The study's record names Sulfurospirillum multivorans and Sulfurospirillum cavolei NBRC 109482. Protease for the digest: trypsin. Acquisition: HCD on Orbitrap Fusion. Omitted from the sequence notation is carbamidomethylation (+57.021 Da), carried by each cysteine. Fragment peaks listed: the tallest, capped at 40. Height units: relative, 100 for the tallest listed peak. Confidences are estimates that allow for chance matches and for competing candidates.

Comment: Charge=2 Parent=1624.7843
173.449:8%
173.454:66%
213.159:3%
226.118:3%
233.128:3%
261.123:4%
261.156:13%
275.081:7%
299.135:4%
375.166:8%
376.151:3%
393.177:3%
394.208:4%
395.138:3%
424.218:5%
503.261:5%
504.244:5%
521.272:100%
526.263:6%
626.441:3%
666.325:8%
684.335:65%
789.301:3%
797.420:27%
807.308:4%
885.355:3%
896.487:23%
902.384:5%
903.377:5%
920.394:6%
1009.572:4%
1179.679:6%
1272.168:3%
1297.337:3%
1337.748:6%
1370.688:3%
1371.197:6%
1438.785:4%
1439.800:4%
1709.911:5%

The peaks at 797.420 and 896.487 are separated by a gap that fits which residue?
They sit 99.067 apart, and that matches valine (V) (residue mass 99.068).

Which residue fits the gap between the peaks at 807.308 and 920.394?
For a gap of 113.086, the match is leucine or isoleucine (L/I), with residue mass 113.084.

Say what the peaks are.
261.156 -> y2 | 424.218 -> y3 | 521.272 -> y4 | 684.335 -> y5 | 797.420 -> y6 | 896.487 -> y7 | 1009.572 -> y8 | 1179.679 -> y10 | 1337.748 -> y12 | 1438.785 -> y13 | 1709.911 -> y16 | 1370.688 -> y26^2 | 395.138 -> b3 | 807.308 -> b7 | 920.394 -> b8 | 503.261 -> y4-H2O | 504.244 -> y4-NH3 | 789.301 -> b7-H2O | 902.384 -> b8-H2O | 213.159 -> int(IV) | 233.128 -> int(YP-CO) | 261.123 -> int(YP) | 275.081 -> int(CN) | 299.135 -> int(PNS) | 375.166 -> int(PYN) | 526.263 -> int(PNSIN) | 1371.197 -> y26^2 13C | 1439.800 -> y13 13C

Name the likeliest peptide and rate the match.
* SFCNPNSINSSSLMGDVTGTGLIVIYPYNK | 0.99

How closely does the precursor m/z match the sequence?
Taking 1624.7838 as the calculated m/z, the error equals +0.3 ppm.

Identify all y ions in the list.
y2, y3, y4, y5, y6, y7, y8, y10, y12, y13, y16 and y26.

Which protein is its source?
Porin (SMUL_3013, A0AA86DZD5, Sulfurospirillum multivorans), residues 345 to 374.